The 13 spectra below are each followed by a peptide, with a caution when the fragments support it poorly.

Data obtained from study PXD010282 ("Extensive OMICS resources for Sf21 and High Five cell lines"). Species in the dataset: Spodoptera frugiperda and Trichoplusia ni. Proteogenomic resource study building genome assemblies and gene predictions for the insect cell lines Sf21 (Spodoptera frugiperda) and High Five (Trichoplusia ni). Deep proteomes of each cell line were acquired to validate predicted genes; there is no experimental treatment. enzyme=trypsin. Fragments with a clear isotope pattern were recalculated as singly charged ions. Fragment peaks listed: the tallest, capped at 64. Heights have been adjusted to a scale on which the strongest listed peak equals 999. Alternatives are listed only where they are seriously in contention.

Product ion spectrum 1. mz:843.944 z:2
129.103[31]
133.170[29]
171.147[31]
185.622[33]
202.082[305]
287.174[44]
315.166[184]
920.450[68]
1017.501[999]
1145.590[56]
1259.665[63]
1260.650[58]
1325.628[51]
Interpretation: SNILNKPPEYLENR (confidence 0.90)
Intensity explained: 85%
Species: Trichoplusia ni
Stretches of unproven order: S1-N2, L4-N5, P8-R14
Marked peaks: b_2 (202.082), a_3 (287.174), b_3 (315.166), y_7 (920.450), y_8 (1017.501), y_9 (1145.590)

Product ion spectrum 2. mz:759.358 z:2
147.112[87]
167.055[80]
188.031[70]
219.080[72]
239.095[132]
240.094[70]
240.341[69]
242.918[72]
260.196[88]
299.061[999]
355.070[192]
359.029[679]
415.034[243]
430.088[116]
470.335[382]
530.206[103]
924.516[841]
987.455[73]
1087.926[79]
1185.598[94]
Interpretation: M[Oxidation]ANNM[Oxidation]PNNEPILK (confidence 0.99)
Intensity explained: 37%
Species: Trichoplusia ni
Stretches of unproven order: M1-A2, N4-M5, P6-E9, P10-I11
Marked peaks: y_1 (147.112), b_2 (219.080), y_2 (260.196), y_4 (470.335), b_5-CH4SO (530.206), y_8 (924.516), y_10 (1185.598)

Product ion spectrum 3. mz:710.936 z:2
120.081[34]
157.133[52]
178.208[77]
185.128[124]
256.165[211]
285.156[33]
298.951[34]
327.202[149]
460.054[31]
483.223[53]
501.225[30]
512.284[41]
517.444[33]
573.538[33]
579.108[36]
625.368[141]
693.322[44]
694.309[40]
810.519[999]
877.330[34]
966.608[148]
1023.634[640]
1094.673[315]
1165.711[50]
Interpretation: ALAAAGGVPGLLAALR (confidence 0.90)
Intensity explained: 82%
Stretches of unproven order: A1-L2, P9-R16
Marked peaks: a_2 (157.133), b_2 (185.128), b_3 (256.165), internal-AGGV (285.156), b_4 (327.202), b_7 (512.284), y_8 (810.519), y_10 (966.608), y_11 (1023.634), y_12 (1094.673), y_13 (1165.711)

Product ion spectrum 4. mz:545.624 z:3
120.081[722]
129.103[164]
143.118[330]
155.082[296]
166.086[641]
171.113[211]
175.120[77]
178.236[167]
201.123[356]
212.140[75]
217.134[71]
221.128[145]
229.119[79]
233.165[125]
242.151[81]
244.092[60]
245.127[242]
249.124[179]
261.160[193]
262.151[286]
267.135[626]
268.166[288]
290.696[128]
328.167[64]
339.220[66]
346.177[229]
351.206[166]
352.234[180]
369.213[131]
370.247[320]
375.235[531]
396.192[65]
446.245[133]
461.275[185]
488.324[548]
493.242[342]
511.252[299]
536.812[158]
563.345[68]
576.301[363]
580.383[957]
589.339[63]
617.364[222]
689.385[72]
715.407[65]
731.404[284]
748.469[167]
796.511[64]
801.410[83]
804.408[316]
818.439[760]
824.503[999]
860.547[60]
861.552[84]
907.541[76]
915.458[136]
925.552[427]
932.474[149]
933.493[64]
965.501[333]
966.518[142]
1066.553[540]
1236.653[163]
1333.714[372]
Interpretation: GLMPGLTFSNELISR (confidence 0.99)
Intensity explained: 38%
Stretches of unproven order: G1-L2, G5-L6
Marked peaks: F immonium (120.081), a_2 (143.118), b_2 (171.113), y_1 (175.120), y_2-NH3 (245.127), y_2 (262.151), internal-PGL (268.166), internal-PGLT (369.213), y_3 (375.235), y_4 (488.324), y_5 (617.364), y_6 (731.404), y_7-NH3 (801.410), y_7 (818.439), y_8 (965.501), y_9 (1066.553), y_11 (1236.653), y_12 (1333.714)

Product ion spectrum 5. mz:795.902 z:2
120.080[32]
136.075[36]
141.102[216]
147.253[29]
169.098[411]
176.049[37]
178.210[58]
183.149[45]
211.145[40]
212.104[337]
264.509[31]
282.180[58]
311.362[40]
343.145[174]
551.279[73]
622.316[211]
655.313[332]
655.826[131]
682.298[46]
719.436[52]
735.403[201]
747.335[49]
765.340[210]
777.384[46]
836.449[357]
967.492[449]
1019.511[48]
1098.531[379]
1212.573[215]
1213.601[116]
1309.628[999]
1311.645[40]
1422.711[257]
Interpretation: APLPNMMTLASTTSR (confidence 0.99)
Intensity explained: 83%
Species: Trichoplusia ni
Stretches of unproven order: A1-P2, S11-R15
Marked peaks: a_2 (141.102), b_2 (169.098), internal-PL-CO (183.149), internal-PL (211.145), internal-PN (212.104), b_3 (282.180), internal-PNM (343.145), y_5 (551.279), y_6 (622.316), y_12^2 (655.313), y_7 (735.403), y_8 (836.449), y_9 (967.492), y_10 (1098.531), y_11 (1212.573), y_12 (1309.628), b_13-H2O (1311.645), y_13 (1422.711)

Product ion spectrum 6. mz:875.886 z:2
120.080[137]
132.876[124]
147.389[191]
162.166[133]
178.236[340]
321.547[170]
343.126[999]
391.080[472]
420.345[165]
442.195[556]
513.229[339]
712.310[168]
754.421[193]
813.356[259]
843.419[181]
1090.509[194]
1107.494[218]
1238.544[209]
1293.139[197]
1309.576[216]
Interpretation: [Acetyl]-ANDVAMFFTGEESYK (confidence 0.90)
Intensity explained: 57%
Species: Trichoplusia ni
Stretches of unproven order: A1-D3, G10-K15
Marked peaks: F immonium (120.080), b_3 (343.126), b_4 (442.195), b_5 (513.229), y_6 (712.310), y_7 (813.356), y_9 (1107.494), y_10 (1238.544), y_11 (1309.576)

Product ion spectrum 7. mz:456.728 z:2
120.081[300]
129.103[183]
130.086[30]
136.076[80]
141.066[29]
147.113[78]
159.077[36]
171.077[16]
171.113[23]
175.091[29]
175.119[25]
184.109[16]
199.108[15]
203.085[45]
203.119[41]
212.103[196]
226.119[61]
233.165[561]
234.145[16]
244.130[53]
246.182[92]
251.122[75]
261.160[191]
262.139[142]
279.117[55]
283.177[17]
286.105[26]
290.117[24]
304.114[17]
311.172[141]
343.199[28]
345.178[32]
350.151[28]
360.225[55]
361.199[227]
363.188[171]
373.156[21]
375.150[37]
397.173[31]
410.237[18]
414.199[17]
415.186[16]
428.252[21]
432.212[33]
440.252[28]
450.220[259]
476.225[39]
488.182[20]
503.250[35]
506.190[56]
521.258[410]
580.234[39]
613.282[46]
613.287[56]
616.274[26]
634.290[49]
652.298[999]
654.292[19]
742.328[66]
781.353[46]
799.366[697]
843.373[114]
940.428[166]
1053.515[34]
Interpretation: IFMASTDK (confidence 0.99)
Intensity explained: 71%
Stretches of unproven order: none
Marked peaks: F immonium (120.081), y_1-H2O (129.103), y_1-NH3 (130.086), internal-AS-H2O (141.066), y_1 (147.113), internal-AS (159.077), internal-MA-CO (175.091), internal-MA (203.085), a_2 (233.165), y_2-H2O (244.130), internal-FM-CO (251.122), b_2 (261.160), y_2 (262.139), internal-FM (279.117), internal-STD-H2O (286.105), internal-MAS (290.117), internal-STD (304.114), y_3-H2O (345.178), internal-FMA (350.151), y_3 (363.188), internal-ASTD (375.150), y_4-H2O (432.212), y_4 (450.220), y_5-H2O (503.250), y_5 (521.258), y_6-H2O (634.290), y_6 (652.298), y_7-H2O (781.353), y_7 (799.366)

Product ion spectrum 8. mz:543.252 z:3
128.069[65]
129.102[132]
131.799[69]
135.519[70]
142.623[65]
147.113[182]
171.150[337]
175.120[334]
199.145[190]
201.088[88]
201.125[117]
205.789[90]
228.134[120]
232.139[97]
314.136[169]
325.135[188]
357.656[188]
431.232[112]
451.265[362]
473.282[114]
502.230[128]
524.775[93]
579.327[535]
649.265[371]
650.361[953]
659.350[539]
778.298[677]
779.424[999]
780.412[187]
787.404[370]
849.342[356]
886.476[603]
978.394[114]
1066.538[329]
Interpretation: TREDM[Oxidation]EAEAQYLR (confidence 0.99)
Intensity explained: 44%
Species: Trichoplusia ni
Stretches of unproven order: T1-D4, Y11-L12
Marked peaks: y_1 (175.120), internal-EA (201.088), b_5^2 (325.135), y_3 (451.265), b_4 (502.230), y_4 (579.327), b_5 (649.265), y_5 (650.361), b_6 (778.298), b_7 (849.342), b_8 (978.394)

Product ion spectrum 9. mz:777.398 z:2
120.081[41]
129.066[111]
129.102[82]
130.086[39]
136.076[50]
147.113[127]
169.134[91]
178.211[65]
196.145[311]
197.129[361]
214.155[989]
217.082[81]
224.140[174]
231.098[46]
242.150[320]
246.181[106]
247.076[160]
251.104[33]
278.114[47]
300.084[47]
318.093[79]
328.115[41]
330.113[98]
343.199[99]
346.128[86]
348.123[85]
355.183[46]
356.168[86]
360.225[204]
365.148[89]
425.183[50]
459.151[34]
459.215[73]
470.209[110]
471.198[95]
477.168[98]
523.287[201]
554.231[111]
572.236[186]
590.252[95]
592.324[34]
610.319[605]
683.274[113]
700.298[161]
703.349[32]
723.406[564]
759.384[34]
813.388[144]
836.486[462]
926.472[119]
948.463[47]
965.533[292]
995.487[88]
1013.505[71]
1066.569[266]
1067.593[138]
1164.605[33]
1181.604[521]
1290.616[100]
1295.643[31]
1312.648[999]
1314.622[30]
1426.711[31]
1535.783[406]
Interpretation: QIMDTEILSYNVK (confidence 0.99)
Intensity explained: 76%
Species: Trichoplusia ni
Stretches of unproven order: Q1-I2
Marked peaks: y_1-H2O (129.102), y_1-NH3 (130.086), Y immonium (136.076), y_1 (147.113), a_2 (214.155), internal-DT (217.082), b_2-H2O (224.140), internal-TE (231.098), b_2 (242.150), y_2 (246.181), internal-MD (247.076), internal-SY (251.104), internal-YN (278.114), internal-DTE-H2O (328.115), internal-MDT-H2O (330.113), y_3-NH3 (343.199), internal-DTE (346.128), internal-MDT (348.123), b_3-H2O (355.183), b_3-NH3 (356.168), y_3 (360.225), internal-SYN (365.148), b_4-H2O (470.209), internal-MDTE (477.168), y_4 (523.287), b_5-NH3 (572.236), y_5 (610.319), b_6-H2O (700.298), y_6 (723.406), b_7-H2O (813.388), y_7 (836.486), b_8-H2O (926.472), y_8 (965.533), b_9-H2O (1013.505), y_9 (1066.569), y_10 (1181.604), b_11-H2O (1290.616), y_11 (1312.648)

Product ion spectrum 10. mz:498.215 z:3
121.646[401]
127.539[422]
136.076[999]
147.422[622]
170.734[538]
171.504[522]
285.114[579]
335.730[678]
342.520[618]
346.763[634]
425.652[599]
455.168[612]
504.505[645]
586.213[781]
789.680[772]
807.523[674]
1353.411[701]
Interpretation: HDAMMTYSHASNK (confidence 0.60)
Marked peaks: Y immonium (136.076), b_4 (455.168), b_5 (586.213)

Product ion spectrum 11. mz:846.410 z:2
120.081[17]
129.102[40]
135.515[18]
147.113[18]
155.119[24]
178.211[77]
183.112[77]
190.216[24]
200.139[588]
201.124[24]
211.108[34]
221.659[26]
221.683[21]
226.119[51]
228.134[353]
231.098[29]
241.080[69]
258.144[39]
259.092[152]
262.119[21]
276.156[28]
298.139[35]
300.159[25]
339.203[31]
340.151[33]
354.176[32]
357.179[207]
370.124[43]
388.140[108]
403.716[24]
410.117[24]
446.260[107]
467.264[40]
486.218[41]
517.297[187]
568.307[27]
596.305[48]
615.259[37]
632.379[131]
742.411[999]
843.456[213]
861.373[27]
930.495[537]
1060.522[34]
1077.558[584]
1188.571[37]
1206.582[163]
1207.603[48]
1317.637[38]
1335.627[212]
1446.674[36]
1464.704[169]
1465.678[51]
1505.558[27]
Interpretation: NLEEEFSTPQAGLEK (confidence 0.99)
Intensity explained: 85%
Species: Trichoplusia ni
Stretches of unproven order: N1-L2, P9-Q10, G12-L13
Marked peaks: F immonium (120.081), y_1-H2O (129.102), y_1 (147.113), a_2 (200.139), b_2-NH3 (211.108), internal-PQ (226.119), b_2 (228.134), internal-EE-CO (231.098), internal-EE-H2O (241.080), y_2-H2O (258.144), internal-EE (259.092), y_2 (276.156), b_3-NH3 (340.151), internal-PQAG (354.176), b_3 (357.179), y_4 (446.260), internal-PQAGL (467.264), b_4 (486.218), y_5 (517.297), internal-PQAGLE (596.305), b_5 (615.259), y_7 (742.411), y_8 (843.456), y_9 (930.495), y_10-NH3 (1060.522), y_10 (1077.558), y_11-H2O (1188.571), y_11 (1206.582), y_12-H2O (1317.637), y_12 (1335.627), y_13-H2O (1446.674), y_13 (1464.704)

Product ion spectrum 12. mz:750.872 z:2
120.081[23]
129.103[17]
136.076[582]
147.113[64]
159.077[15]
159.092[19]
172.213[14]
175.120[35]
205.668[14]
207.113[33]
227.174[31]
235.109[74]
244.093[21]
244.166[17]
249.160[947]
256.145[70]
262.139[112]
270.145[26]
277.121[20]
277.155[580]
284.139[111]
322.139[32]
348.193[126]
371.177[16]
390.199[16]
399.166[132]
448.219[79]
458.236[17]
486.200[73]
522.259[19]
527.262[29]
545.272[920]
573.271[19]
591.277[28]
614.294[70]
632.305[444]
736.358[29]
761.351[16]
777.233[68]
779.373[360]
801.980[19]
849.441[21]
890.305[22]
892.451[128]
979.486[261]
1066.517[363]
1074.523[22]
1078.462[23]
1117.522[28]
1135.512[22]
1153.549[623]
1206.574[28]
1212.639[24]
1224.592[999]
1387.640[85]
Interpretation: LYASSSLFSPWDK (confidence 0.99)
Intensity explained: 92%
Stretches of unproven order: L1-Y2
Marked peaks: F immonium (120.081), y_1-H2O (129.103), Y immonium (136.076), y_1 (147.113), internal-AS (159.077), W immonium (159.092), internal-YA-CO (207.113), internal-YA (235.109), a_2 (249.160), internal-PW-CO (256.145), y_2 (262.139), b_2 (277.155), internal-PW (284.139), internal-YAS (322.139), b_3 (348.193), internal-PWD (399.166), y_3 (448.219), internal-SPWD (486.200), b_5 (522.259), y_4-H2O (527.262), y_4 (545.272), b_6-H2O (591.277), y_5-H2O (614.294), y_5 (632.305), y_6 (779.373), y_7 (892.451), y_8 (979.486), y_9 (1066.517), y_10 (1153.549), y_11-H2O (1206.574), y_11 (1224.592)

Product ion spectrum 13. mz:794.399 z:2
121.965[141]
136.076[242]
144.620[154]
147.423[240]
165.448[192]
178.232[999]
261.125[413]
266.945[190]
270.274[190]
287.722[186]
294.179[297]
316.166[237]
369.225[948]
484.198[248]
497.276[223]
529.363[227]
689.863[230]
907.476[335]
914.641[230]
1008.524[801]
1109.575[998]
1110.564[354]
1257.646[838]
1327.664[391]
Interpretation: YPAFTTNPQAQPPR (confidence 0.90)
Intensity explained: 49%
Species: Trichoplusia ni
Stretches of unproven order: Y1-P2, A3-F4, N7-A10, P12-R14
Marked peaks: Y immonium (136.076), b_2 (261.125), internal-PAF (316.166), y_3 (369.225), y_4 (497.276), y_8 (907.476), y_9 (1008.524), y_10 (1109.575), y_12 (1327.664)